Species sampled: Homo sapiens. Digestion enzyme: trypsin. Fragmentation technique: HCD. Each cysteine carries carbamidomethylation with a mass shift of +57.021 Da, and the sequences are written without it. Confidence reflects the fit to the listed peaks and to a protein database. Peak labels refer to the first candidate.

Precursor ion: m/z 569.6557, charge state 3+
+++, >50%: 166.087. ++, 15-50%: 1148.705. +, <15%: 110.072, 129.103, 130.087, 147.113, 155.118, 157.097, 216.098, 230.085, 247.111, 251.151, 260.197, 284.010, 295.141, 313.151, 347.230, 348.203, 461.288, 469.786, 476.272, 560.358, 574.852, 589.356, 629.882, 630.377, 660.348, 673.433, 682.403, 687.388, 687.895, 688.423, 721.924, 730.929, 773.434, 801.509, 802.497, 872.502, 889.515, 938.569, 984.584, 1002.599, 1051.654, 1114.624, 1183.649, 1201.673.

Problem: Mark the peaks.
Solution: 147.113: y1 +K, 260.197: y2 +L, 347.230: y3 +S, 476.272: y4 +E, 589.356: y5 +L, 688.423: y6 +V, 801.509: y7 +I, 938.569: y8 +H, 469.786: y8++, 1051.654: y9 +L, 1148.705: y10 +P, 574.852: y10++, 682.403: y12++ +SQ, 730.929: y13++ +P, 247.111: b2 +VM(ox), 129.103: y1-H2O, 130.087: y1-NH3, 629.882: y11-H2O++, 630.377: y11-NH3++, 721.924: y13-H2O++, 295.141: PSQ-H2O internal, 313.151: PSQ internal, 348.203: PLH internal, 461.288: PLHI internal, 560.358: PLHIV internal, 660.348: PSQPLH internal, 110.072: imm. H

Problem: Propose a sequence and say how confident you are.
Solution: VM(ox)PSQPLHIVLESLK - 0.99

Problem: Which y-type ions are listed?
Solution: y1, y2, y3, y4, y5, y6, y7, y8, y9, y10, y12 and y13.